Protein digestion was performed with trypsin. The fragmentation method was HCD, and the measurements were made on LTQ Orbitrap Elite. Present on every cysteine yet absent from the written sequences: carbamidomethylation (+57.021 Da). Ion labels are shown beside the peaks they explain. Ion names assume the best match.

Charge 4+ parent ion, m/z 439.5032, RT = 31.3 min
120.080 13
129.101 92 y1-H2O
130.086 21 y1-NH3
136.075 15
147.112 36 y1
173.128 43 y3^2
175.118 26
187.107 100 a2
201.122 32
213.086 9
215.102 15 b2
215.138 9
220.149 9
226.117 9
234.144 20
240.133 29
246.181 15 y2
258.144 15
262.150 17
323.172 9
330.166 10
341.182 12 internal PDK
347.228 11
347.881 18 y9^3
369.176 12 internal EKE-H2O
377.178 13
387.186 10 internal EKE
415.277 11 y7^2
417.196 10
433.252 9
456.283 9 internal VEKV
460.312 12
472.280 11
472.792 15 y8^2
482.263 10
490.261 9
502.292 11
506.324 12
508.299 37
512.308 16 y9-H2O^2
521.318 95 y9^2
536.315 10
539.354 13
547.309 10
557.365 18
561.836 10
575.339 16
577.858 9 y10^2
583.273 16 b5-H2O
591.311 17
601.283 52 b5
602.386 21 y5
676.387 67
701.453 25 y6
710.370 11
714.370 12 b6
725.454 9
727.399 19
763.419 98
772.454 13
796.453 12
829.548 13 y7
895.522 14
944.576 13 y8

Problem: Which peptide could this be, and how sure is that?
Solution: {"DVEKELPDKVEKVVK": "99%"}